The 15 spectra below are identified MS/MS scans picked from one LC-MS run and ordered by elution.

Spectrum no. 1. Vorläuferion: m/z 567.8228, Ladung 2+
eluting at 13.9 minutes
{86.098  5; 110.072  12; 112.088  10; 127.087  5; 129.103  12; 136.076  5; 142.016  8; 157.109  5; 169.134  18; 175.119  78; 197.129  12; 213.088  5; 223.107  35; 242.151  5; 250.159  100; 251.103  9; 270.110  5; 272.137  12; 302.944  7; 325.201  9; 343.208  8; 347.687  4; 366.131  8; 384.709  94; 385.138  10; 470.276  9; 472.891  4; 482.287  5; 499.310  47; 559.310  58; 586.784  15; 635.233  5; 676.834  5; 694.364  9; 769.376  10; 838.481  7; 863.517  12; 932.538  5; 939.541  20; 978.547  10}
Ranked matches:
* RDKYNALVR (prob. 0.90)
Modifications: none
Theoretical neutral mass: 1133.6305 Da
Labelled peaks: imm. L/I 86.098, imm. R-NH3 112.088, imm. Y 136.076, y1-H2O+ 157.109, y1+ 175.119, b2+ 272.137, precursor-NH3++ 559.310, y7+ 863.517, y8+ 978.547

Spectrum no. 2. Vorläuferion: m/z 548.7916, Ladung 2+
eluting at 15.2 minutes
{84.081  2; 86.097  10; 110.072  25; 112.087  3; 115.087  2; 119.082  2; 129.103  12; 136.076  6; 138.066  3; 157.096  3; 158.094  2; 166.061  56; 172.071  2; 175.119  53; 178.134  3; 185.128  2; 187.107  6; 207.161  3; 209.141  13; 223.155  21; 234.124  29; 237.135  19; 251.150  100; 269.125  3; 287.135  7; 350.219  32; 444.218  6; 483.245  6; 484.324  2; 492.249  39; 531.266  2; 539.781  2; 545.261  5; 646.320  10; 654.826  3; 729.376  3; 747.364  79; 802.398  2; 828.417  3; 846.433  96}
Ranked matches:
* IHVTTTGPDR (prob. 0.99)
Modifications: none
Theoretical neutral mass: 1095.5673 Da
Labelled peaks: imm. L/I 86.097, imm. H 110.072, imm. R-NH3 112.087, y1-NH3+ 158.094, y1+ 175.119, internal HV-CO 209.141, a2+ 223.155, internal HV 237.135, b2+ 251.150, b3+ 350.219, y4+ 444.218, y9-H2O++ 483.245, y9++ 492.249, precursor-H2O++ 539.781, y6+ 646.320, y7+ 747.364, y8-H2O+ 828.417, y8+ 846.433

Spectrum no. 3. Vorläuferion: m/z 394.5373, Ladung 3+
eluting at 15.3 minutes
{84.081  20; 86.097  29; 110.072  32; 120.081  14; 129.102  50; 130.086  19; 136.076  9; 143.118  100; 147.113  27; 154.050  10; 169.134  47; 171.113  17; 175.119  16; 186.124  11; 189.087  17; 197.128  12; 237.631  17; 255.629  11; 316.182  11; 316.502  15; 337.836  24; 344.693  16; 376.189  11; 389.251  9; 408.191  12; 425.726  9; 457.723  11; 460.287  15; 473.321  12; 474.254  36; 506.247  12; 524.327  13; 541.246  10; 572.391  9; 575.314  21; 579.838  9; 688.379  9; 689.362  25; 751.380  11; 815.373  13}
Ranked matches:
* GIPVGM(+15.99)HPTEK (prob. 0.99)
Modifications: oxidation on M6
Theoretical neutral mass: 1180.5910 Da
Labelled peaks: imm. K-NH3 84.081, imm. L/I 86.097, imm. H 110.072, y1-H2O+ 129.102, y1-NH3+ 130.086, a2+ 143.118, y1+ 147.113, internal PV-CO 169.134, b2+ 171.113, internal PV 197.128, y4++ 237.631, y9+++ 337.836, y7-CH4SO++ 376.189, y7++ 408.191, y8-CH4SO++ 425.726, y8++ 457.723, y4+ 474.254, y9++ 506.247, y7+ 815.373

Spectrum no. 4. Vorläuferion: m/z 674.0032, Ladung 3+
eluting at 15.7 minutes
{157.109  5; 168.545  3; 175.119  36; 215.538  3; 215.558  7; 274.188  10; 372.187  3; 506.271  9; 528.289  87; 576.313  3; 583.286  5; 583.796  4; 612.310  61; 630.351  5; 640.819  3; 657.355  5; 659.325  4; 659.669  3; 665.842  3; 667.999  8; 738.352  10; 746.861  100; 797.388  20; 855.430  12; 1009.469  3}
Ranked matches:
* RTAVSPGADRPDGPDPAGQR (prob. 0.90)
Modifications: none
Theoretical neutral mass: 2018.9882 Da
Labelled peaks: y1-H2O+ 157.109, y1+ 175.119, b10++ 506.271, y5+ 528.289, y11++ 583.286, b12++ 612.310, b13++ 640.819, precursor-H2O+++ 667.999, b15-NH3++ 738.352, b15++ 746.861, y8+ 797.388, b9+ 855.430, y10+ 1009.469

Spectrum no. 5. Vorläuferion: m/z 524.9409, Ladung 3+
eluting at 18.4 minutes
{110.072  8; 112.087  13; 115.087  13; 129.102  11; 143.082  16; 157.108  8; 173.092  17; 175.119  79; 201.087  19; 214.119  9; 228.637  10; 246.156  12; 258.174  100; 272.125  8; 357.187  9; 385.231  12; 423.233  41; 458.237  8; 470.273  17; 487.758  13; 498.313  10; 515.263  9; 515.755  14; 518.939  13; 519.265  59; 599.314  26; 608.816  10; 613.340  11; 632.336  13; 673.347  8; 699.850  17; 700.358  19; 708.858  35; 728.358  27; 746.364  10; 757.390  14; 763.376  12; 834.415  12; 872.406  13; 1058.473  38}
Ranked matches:
* RAEIEESGADIARR (prob. 0.99)
Modifications: none
Theoretical neutral mass: 1571.8016 Da
Labelled peaks: imm. R-NH3 112.087, y1-H2O+ 157.108, internal AE-CO 173.092, y1+ 175.119, internal AE 201.087, y4++ 258.174, b3+ 357.187, y3-NH3+ 385.231, y8++ 423.233, b4+ 470.273, y9++ 487.758, y4-NH3+ 498.313, precursor-H2O+++ 518.939, precursor-NH3+++ 519.265, b5+ 599.314, y11++ 608.816, y5-NH3+ 613.340, b13++ 699.850, a6+ 700.358, y13++ 708.858, b6+ 728.358, b8+ 872.406, b10+ 1058.473

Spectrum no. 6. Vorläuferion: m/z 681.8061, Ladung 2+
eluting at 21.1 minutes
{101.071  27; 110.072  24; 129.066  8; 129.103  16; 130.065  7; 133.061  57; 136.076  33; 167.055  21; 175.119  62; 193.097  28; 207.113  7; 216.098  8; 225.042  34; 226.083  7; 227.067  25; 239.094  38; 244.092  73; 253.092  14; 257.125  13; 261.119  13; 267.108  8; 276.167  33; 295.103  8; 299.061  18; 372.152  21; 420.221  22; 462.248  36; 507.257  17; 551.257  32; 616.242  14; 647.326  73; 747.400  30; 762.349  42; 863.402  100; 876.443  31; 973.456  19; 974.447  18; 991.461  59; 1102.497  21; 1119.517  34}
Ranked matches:
* DQQQTDGQWTR (prob. 0.99)
Modifications: none
Theoretical neutral mass: 1361.5960 Da
Labelled peaks: imm. Q 101.071, y1+ 175.119, a2+ 216.098, b2-H2O+ 226.083, b2-NH3+ 227.067, b2+ 244.092, internal QQ 257.125, y2+ 276.167, b3+ 372.152, y3+ 462.248, y9-H2O++ 551.257, y5+ 647.326, y6+ 762.349, y7+ 863.402, y8-H2O+ 973.456, y8+ 991.461, y9-NH3+ 1102.497, y9+ 1119.517

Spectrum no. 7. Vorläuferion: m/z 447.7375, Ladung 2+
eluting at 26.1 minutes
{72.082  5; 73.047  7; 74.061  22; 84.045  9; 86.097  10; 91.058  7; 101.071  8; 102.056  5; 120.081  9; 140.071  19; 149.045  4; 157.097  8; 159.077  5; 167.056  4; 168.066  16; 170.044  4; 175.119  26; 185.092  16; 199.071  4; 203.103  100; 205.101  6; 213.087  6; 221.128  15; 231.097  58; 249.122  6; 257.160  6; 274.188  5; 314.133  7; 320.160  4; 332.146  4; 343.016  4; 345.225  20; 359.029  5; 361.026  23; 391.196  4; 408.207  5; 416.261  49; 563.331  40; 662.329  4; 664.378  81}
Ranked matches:
* TETFAAVR (prob. 0.99)
Modifications: none
Theoretical neutral mass: 893.4607 Da
Labelled peaks: imm. V 72.082, a1+ 74.061, imm. E-H2O 84.045, imm. E 102.056, imm. F 120.081, y1+ 175.119, a2+ 203.103, b2-H2O+ 213.087, internal TF-CO 221.128, b2+ 231.097, internal TF 249.122, y2-NH3+ 257.160, y2+ 274.188, b3-H2O+ 314.133, internal TFA 320.160, b3+ 332.146, y3+ 345.225, internal TFAA 391.196, y4+ 416.261, y5+ 563.331, y6+ 664.378

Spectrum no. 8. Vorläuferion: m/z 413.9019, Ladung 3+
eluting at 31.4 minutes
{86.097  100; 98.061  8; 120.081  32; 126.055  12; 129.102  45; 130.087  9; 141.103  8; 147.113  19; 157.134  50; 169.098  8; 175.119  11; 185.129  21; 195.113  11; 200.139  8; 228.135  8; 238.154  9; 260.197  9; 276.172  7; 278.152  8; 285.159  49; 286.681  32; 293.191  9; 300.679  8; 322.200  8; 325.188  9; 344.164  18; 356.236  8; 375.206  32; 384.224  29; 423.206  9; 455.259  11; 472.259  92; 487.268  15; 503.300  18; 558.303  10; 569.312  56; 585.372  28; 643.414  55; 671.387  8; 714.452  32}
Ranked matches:
* FKNLPAPPPMK (prob. 0.99)
Modifications: none
Theoretical neutral mass: 1238.6846 Da
Labelled peaks: imm. L/I 86.097, imm. F 120.081, y1-H2O+ 129.102, y1-NH3+ 130.087, internal PA-CO 141.103, y1+ 147.113, internal PA 169.098, internal PP 195.113, internal NL-CO 200.139, internal NL 228.135, b2+ 276.172, y2+ 278.152, y5++ 285.159, b5++ 300.679, internal NLP 325.188, y3+ 375.206, internal PPPM 423.206, y4+ 472.259, b4+ 503.300, y5+ 569.312, b6+ 671.387

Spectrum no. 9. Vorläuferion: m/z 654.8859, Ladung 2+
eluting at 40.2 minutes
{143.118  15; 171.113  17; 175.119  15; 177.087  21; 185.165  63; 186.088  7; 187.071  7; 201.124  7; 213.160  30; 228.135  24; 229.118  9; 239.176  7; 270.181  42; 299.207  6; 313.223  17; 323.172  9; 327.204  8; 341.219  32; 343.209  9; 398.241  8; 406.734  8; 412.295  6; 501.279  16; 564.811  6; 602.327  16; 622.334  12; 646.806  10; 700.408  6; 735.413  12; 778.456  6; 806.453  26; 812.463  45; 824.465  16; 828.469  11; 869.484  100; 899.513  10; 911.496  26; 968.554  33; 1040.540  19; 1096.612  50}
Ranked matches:
* LVGAVGPLTGTPAR (prob. 0.99)
Modifications: none
Theoretical neutral mass: 1307.7561 Da
Labelled peaks: internal AV-CO 143.118, internal AV 171.113, y1+ 175.119, a2+ 185.165, b2+ 213.160, internal VGA 228.135, b3+ 270.181, a4+ 313.223, internal VGAV 327.204, b4+ 341.219, y3+ 343.209, y8++ 406.734, y5+ 501.279, y6+ 602.327, y8+ 812.463, y9+ 869.484, y10+ 968.554, y12+ 1096.612

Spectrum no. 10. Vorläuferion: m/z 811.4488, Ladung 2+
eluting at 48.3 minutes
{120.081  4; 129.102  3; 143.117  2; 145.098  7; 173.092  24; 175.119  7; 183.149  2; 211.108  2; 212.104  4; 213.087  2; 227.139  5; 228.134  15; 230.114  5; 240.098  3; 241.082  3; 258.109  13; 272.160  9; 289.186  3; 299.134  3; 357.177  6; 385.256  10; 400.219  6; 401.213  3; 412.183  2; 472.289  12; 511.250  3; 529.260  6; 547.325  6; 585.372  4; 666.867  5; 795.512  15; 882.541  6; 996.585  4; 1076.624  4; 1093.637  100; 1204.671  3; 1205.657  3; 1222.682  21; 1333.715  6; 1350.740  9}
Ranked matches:
* TAVQEPNSPLLSPLR (prob. 0.99)
Modifications: none
Theoretical neutral mass: 1620.8835 Da
Labelled peaks: a2+ 145.098, b2+ 173.092, y1+ 175.119, internal PN 212.104, internal VQ 228.134, internal QE-CO 230.114, internal QE-H2O 240.098, internal QE 258.109, b3+ 272.160, internal PNS 299.134, internal VQE 357.177, y3+ 385.256, b4+ 400.219, y4+ 472.289, b5-H2O+ 511.250, b5+ 529.260, y10++ 547.325, y5+ 585.372, y12-H2O++ 666.867, y7+ 795.512, y8+ 882.541, y9+ 996.585, y10+ 1093.637, y11-H2O+ 1204.671, y11-NH3+ 1205.657, y11+ 1222.682, y12-NH3+ 1333.715, y12+ 1350.740

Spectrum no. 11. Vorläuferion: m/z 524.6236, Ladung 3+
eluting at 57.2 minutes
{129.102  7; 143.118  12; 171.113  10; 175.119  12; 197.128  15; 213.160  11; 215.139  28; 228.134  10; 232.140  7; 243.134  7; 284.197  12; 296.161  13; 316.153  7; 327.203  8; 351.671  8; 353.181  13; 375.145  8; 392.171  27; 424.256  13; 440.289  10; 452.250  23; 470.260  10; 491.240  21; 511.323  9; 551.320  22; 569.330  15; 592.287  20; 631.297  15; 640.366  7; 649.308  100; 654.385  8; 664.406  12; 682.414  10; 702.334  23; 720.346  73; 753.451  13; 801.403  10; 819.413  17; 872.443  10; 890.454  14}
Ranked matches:
* ELAGVVLAVAGTVC(+57.02)GR (prob. 0.99)
Modifications: carbamidomethylation on C14
Theoretical neutral mass: 1570.8501 Da
Labelled peaks: internal AV-CO 143.118, internal AV 171.113, y1+ 175.119, internal VL 213.160, a2+ 215.139, internal AGV 228.134, y2+ 232.140, b2+ 243.134, internal VLA 284.197, b3-H2O+ 296.161, y6-H2O++ 316.153, internal AGVV 327.203, y7-H2O++ 351.671, b4-H2O+ 353.181, y3-NH3+ 375.145, y3+ 392.171, b5-H2O+ 452.250, b5+ 470.260, y4+ 491.240, b6-H2O+ 551.320, b6+ 569.330, y5+ 592.287, y6-H2O+ 631.297, y6+ 649.308, b7-H2O+ 664.406, b7+ 682.414, y7-H2O+ 702.334, y7+ 720.346, b8+ 753.451, y8-H2O+ 801.403, y8+ 819.413, y9-H2O+ 872.443, y9+ 890.454

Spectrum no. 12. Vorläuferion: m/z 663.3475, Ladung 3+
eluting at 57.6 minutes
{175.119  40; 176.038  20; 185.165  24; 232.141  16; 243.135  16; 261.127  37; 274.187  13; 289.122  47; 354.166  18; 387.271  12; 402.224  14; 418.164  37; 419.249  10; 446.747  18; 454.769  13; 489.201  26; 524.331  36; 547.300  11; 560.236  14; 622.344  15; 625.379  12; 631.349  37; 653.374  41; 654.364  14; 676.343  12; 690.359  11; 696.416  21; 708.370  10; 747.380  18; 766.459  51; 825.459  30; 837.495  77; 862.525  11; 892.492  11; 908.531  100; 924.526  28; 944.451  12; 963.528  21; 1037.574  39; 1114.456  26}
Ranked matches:
* NPLTM(+15.99)TAAQLALAEAFPGR (prob. 0.90)
Modifications: oxidation on M5
Theoretical neutral mass: 1987.0197 Da
Labelled peaks: y1+ 175.119, y2+ 232.141, y5+ 547.300, y12++ 622.344, y6+ 676.343, y7+ 747.380, b9+ 944.451

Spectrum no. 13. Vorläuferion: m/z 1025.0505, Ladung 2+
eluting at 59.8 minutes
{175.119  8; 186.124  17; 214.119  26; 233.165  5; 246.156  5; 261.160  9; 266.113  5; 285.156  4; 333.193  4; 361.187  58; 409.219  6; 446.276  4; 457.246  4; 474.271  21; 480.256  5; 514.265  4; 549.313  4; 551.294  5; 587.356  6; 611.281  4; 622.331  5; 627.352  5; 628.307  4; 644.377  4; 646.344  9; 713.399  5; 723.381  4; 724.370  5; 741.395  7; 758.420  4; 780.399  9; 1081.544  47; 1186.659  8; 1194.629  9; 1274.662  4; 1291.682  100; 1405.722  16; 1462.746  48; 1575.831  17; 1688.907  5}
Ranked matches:
* NVFLLGNPLGPFGTAAAYAR (prob. 0.99)
Modifications: none
Theoretical neutral mass: 2048.0843 Da
Labelled peaks: y1+ 175.119, a2+ 186.124, b2+ 214.119, internal FL-CO 233.165, y2+ 246.156, internal FL 261.160, internal LGN 285.156, a3+ 333.193, b3+ 361.187, y3+ 409.219, a4+ 446.276, b4-NH3+ 457.246, b4+ 474.271, y4+ 480.256, y5+ 551.294, b5+ 587.356, y6+ 622.331, b6-NH3+ 627.352, b6+ 644.377, y13++ 646.344, y7+ 723.381, b7-NH3+ 741.395, b7+ 758.420, y8+ 780.399, y11+ 1081.544, y12+ 1194.629, y13-NH3+ 1274.662, y13+ 1291.682, y14+ 1405.722, y15+ 1462.746, y16+ 1575.831, y17+ 1688.907

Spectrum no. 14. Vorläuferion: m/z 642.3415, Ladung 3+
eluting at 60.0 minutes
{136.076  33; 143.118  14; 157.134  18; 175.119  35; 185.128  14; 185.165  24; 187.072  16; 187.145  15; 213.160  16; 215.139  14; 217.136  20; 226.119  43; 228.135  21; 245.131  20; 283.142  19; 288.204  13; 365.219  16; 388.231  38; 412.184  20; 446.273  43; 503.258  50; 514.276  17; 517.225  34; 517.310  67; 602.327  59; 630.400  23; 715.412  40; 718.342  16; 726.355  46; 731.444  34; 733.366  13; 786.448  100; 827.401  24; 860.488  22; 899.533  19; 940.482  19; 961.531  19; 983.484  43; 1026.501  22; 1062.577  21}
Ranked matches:
* ASYYNLSNLIAIVDVNR (prob. 0.90)
Modifications: none
Theoretical neutral mass: 1924.0054 Da
Labelled peaks: imm. Y 136.076, y1+ 175.119, y3+ 388.231, y4+ 503.258, y5+ 602.327, y6+ 715.412, y7+ 786.448, y8+ 899.533, b9+ 1026.501

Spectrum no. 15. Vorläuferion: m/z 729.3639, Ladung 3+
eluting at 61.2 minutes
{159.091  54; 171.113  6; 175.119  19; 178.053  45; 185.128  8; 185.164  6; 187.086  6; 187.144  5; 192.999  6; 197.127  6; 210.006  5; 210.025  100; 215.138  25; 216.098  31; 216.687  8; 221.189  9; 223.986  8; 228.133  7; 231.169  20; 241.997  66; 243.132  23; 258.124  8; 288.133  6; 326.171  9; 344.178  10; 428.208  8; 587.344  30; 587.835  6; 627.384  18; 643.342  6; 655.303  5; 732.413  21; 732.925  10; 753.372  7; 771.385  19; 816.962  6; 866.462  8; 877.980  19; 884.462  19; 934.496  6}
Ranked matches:
* LETLADQIMGFTYAWSQVI (prob. 0.90)
Modifications: none
Theoretical neutral mass: 2185.0765 Da
Labelled peaks: imm. W 159.091, a2+ 215.138, y2+ 231.169, b2+ 243.132, b3-H2O+ 326.171, b3+ 344.178, internal LADQ 428.208, b7-H2O+ 753.372, b7+ 771.385, b8-H2O+ 866.462, b8+ 884.462

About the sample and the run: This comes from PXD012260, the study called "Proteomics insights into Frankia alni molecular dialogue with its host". The sample was sourced from Frankia alni ACN14a. Proteomic profiling of the nitrogen-fixing actinobacterium Frankia alni ACN14a to define proteins involved in its molecular dialogue with its actinorhizal plant host. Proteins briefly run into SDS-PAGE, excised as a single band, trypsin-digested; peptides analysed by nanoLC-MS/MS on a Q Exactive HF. Recorded for this sample: strain: ACN14a. Protein digestion was performed with trypsin.